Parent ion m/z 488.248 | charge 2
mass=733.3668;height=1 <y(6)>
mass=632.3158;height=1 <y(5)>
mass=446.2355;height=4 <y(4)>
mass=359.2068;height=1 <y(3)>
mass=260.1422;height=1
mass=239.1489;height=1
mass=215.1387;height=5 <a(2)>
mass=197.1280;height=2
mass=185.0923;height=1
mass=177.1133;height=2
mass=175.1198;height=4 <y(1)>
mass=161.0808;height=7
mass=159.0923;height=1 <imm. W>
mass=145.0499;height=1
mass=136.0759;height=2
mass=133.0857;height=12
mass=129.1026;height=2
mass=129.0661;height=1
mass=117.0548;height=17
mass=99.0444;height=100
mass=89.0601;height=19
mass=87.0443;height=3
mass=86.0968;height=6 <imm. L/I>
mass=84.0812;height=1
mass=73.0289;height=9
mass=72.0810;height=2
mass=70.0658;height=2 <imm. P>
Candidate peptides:
1. EITWSPSR, probability 90%
Chemical formula: C43H66N12O14
Monoisotopic mass: 974.4821 Da
Explained intensity: 13%
Precursor neutral mass: 974.481 Da
Order not fixed by the main ion series: E1-I2, P6-S7

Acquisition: Source organism: Mus musculus. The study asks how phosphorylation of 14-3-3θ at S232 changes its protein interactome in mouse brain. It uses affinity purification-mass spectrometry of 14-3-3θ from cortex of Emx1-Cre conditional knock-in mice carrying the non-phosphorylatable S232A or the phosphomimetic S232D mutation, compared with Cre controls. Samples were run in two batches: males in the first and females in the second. Recorded for this sample: material: cerebral cortex; genotype: 14-3-3θ S232A knock-in; sex: male; time: 3 months of age; extract: anti-14-3-3θ immunoprecipitation. Protease used: trypsin. How were the spectra acquired? On LTQ Orbitrap Velos, using HCD.